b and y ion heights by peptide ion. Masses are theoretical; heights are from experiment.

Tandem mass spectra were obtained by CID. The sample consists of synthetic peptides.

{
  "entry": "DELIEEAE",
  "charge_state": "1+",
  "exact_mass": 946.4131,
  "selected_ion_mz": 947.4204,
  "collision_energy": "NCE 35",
  "peaks": [[358.161, 60, "b3"], [471.245, 80, "b4"], [477.183, 70, "y4"], [590.267, 50, "y5"], [600.288, 120, "b5"], [703.351, 50, "y6"], [729.330, 460, "b6"], [800.367, 999, "b7"], [832.393, 20, "y7"]]
}

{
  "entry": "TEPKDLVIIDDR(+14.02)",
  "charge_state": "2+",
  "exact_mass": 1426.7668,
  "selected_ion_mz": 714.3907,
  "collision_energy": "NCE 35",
  "peaks": [[304.162, 120, "y2"], [419.188, 30, "y3"], [532.273, 60, "y4"], [550.819, 20, "y9²⁺"], [571.272, 20, "b5"], [599.346, 999, "y10²⁺"], [620.327, 10, "b11²⁺"], [645.357, 130, "y5"], [663.867, 10, "y11²⁺"], [684.356, 50, "b6"], [744.425, 80, "y6"], [783.425, 30, "b7"], [857.509, 70, "y7"], [896.509, 20, "b8"], [972.536, 130, "y8"], [1009.593, 30, "b9"], [1100.631, 10, "y9"], [1124.620, 80, "b10"], [1197.684, 50, "y10"], [1239.647, 20, "b11"]]
}

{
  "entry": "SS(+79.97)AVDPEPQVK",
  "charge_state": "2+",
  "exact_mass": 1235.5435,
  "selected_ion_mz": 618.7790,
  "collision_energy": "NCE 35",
  "peaks": [[246.181, 30, "y2"], [255.038, 20, "b2"], [326.075, 40, "b3"], [374.240, 10, "y3"], [406.711, 20, "y7²⁺"], [425.143, 310, "b4"], [456.245, 20, "y8²⁺"], [471.293, 260, "y4"], [491.764, 20, "y9²⁺"], [540.170, 480, "b5"], [575.263, 30, "y10²⁺"], [600.335, 80, "y5"], [697.388, 999, "y6"], [766.266, 150, "b7"], [812.415, 769, "y7"], [911.483, 70, "y8"], [982.520, 30, "y9"], [991.377, 30, "b9"], [1090.445, 70, "b10"]]
}

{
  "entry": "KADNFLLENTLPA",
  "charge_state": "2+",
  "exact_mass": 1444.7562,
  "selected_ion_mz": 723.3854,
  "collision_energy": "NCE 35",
  "peaks": [[300.192, 10, "y3"], [515.282, 20, "y5"], [573.793, 100, "b10²⁺"], [576.278, 20, "b5"], [630.335, 180, "b11²⁺"], [644.325, 30, "y6"], [678.862, 50, "b12²⁺"], [689.362, 40, "b6"], [757.409, 10, "y7"], [802.446, 70, "b7"], [931.488, 50, "b8"], [1045.531, 10, "b9"], [1131.604, 20, "y10"], [1146.579, 40, "b10"], [1259.663, 999, "b11"]]
}

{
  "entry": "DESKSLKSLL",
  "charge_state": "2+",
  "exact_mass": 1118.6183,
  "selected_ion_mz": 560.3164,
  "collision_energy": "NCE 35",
  "peaks": [[245.186, 290, "y2"], [330.664, 20, "b6²⁺"], [332.218, 110, "y3"], [394.766, 70, "y7²⁺"], [438.282, 999, "y8²⁺"], [460.313, 230, "y4"], [494.769, 500, "b9²⁺"], [502.803, 529, "y9²⁺"], [547.236, 60, "b5"], [573.397, 100, "y5"], [660.320, 759, "b6"], [788.524, 470, "y7"], [875.556, 300, "y8"], [988.531, 60, "b9"]]
}

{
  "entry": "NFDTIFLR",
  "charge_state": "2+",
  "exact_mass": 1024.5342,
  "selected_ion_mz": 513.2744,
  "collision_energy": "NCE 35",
  "peaks": [[175.119, 60, "y1"], [262.119, 290, "b2"], [288.203, 60, "y2"], [377.146, 60, "b3"], [435.271, 310, "y3"], [456.253, 150, "y7²⁺"], [478.193, 90, "b4"], [548.355, 140, "y4"], [591.277, 80, "b5"], [649.403, 180, "y5"], [738.346, 30, "b6"], [764.430, 999, "y6"], [851.430, 30, "b7"]]
}

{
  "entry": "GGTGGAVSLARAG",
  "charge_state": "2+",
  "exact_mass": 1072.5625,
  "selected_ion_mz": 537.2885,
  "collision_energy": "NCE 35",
  "peaks": [[216.098, 20, "b3"], [273.119, 30, "b4"], [303.178, 170, "y3"], [330.141, 20, "b5"], [374.215, 280, "y4"], [401.178, 160, "b6"], [429.743, 40, "y10²⁺"], [464.254, 390, "b11²⁺"], [480.267, 40, "y11²⁺"], [487.299, 350, "y5"], [499.773, 190, "b12²⁺"], [500.246, 440, "b7"], [508.778, 60, "y12²⁺"], [574.331, 999, "y6"], [587.278, 40, "b8"], [673.399, 609, "y7"], [700.362, 80, "b9"], [744.436, 110, "y8"], [771.400, 70, "b10"], [801.458, 90, "y9"], [858.479, 80, "y10"], [927.501, 30, "b11"]]
}

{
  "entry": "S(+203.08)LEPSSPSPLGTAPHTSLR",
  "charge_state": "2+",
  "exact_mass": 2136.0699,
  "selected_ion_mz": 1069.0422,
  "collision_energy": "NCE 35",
  "peaks": [[375.235, 20, "y3"], [404.203, 10, "b2"], [476.283, 20, "y4"], [575.322, 10, "y11²⁺"], [613.342, 20, "y5"], [630.298, 10, "b4"], [667.365, 80, "y13²⁺"], [710.394, 320, "y6"], [781.432, 90, "y7"], [802.923, 999, "y16²⁺"], [804.362, 90, "b6"], [867.444, 100, "y17²⁺"], [882.479, 90, "y8"], [925.444, 20, "b17²⁺"], [939.501, 140, "y9"], [981.986, 30, "b18²⁺"], [988.447, 20, "b8"], [1052.585, 70, "y10"], [1149.637, 130, "y11"], [1236.670, 10, "y12"], [1333.722, 230, "y13"], [1420.754, 40, "y14"], [1604.839, 150, "y16"], [1661.802, 10, "b15"], [1762.849, 10, "b16"], [1962.965, 30, "b18"]]
}

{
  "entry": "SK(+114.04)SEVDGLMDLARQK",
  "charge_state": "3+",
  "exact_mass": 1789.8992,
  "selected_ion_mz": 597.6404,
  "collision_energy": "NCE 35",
  "peaks": [[308.200, 20, "y5²⁺"], [330.177, 60, "b2"], [417.209, 10, "b3"], [431.272, 40, "y3"], [487.776, 10, "y8²⁺"], [502.310, 30, "y4"], [516.287, 130, "y9²⁺"], [531.250, 20, "b9²⁺"], [573.800, 40, "y10²⁺"], [588.764, 30, "b10²⁺"], [615.394, 20, "y5"], [623.335, 40, "y11²⁺"], [687.856, 90, "y12²⁺"], [730.421, 60, "y6"], [731.372, 999, "y13²⁺"], [758.875, 20, "b13²⁺"], [760.347, 20, "b6"], [817.369, 10, "b7"], [861.461, 20, "y7"], [930.453, 10, "b8"]]
}

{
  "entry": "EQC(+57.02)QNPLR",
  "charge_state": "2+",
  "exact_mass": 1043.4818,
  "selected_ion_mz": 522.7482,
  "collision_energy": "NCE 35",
  "peaks": [[175.119, 160, "y1"], [258.108, 27, "b2"], [288.203, 40, "y2"], [385.256, 999, "y3"], [394.198, 240, "y6²⁺"], [418.139, 13, "b3"], [499.299, 453, "y4"], [627.357, 173, "y5"], [660.241, 27, "b5"], [787.388, 160, "y6"], [870.377, 27, "b7"]]
}

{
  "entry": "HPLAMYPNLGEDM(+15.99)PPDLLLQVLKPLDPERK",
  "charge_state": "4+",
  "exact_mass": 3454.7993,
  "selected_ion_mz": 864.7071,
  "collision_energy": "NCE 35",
  "peaks": [[357.176, 10, "b6²⁺"], [419.240, 10, "b4"], [427.740, 20, "y7²⁺"], [441.598, 10, "y11³⁺"], [462.723, 10, "b8²⁺"], [519.266, 60, "b9²⁺"], [529.309, 90, "y4"], [547.776, 30, "b10²⁺"], [548.330, 20, "y9²⁺"], [550.281, 40, "b5"], [593.024, 10, "y15³⁺"], [612.298, 40, "b11²⁺"], [625.375, 20, "y16³⁺"], [644.336, 30, "y5"], [657.726, 390, "y17³⁺"], [661.893, 30, "y11²⁺"], [669.811, 50, "b12²⁺"], [706.738, 80, "y18³⁺"], [713.344, 200, "b6"], [718.435, 30, "y12²⁺"], [743.329, 160, "b13²⁺"], [745.080, 90, "y19³⁺"], [757.420, 10, "y6"], [774.977, 40, "y13²⁺"], [788.094, 80, "y20³⁺"], [791.855, 50, "b14²⁺"], [807.102, 40, "y21³⁺"], [810.397, 30, "b7"], [831.519, 40, "y14²⁺"], [840.381, 70, "b15²⁺"], [844.796, 340, "y22³⁺"], [854.473, 50, "y7"], [889.033, 30, "y15²⁺"], [897.895, 20, "b16²⁺"], [900.469, 40, "b24³⁺"], [915.161, 150, "y24³⁺"], [924.440, 130, "b8"], [937.559, 150, "y16²⁺"], [938.164, 60, "b25³⁺"], [954.437, 30, "b17²⁺"], [969.516, 40, "y25³⁺"], [976.506, 40, "b26³⁺"], [982.568, 40, "y8"], [986.086, 999, "y17²⁺"], [1008.857, 30, "b27³⁺"], [1010.979, 20, "b18²⁺"], [1013.196, 70, "y26³⁺"], [1037.524, 150, "b9"], [1051.871, 20, "b28³⁺"], [1059.603, 180, "y18²⁺"], [1067.521, 30, "b19²⁺"], [1074.570, 90, "y28³⁺"], [1094.545, 50, "b10"], [1095.652, 50, "y9"], [1103.905, 30, "b29³⁺"], [1106.921, 20, "y29³⁺"], [1117.117, 170, "y19²⁺"], [1131.550, 10, "b20²⁺"], [1181.638, 120, "y20²⁺"], [1210.149, 200, "y21²⁺"], [1223.588, 80, "b11"], [1266.691, 10, "y22²⁺"], [1338.615, 20, "b12"], [1372.239, 10, "y24²⁺"], [1485.650, 100, "b13"]]
}

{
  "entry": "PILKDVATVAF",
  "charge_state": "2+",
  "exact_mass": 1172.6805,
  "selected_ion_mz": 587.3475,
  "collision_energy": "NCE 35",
  "peaks": [[166.086, 25, "y1"], [211.144, 62, "b2"], [237.123, 271, "y2"], [324.228, 37, "b3"], [336.192, 37, "y3"], [369.231, 25, "b7²⁺"], [419.755, 49, "b8²⁺"], [437.239, 62, "y4"], [452.323, 25, "b4"], [469.289, 395, "b9²⁺"], [482.279, 247, "y9²⁺"], [504.808, 999, "b10²⁺"], [508.277, 49, "y5"], [538.821, 25, "y10²⁺"], [567.350, 37, "b5"], [666.419, 136, "b6"], [722.372, 25, "y7"], [737.456, 173, "b7"], [838.503, 185, "b8"], [850.467, 37, "y8"], [937.572, 518, "b9"], [963.551, 123, "y9"], [1008.609, 160, "b10"]]
}

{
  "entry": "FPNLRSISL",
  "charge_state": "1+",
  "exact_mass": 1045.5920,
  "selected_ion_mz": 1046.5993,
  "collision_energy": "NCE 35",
  "peaks": [[359.171, 170, "b3"], [419.250, 42, "y4"], [472.255, 234, "b4"], [575.351, 170, "y5"], [628.357, 957, "b5"], [688.435, 383, "y6"], [715.389, 340, "b6"], [802.478, 510, "y7"], [828.473, 319, "b7"], [899.531, 191, "y8"], [915.505, 999, "b8"]]
}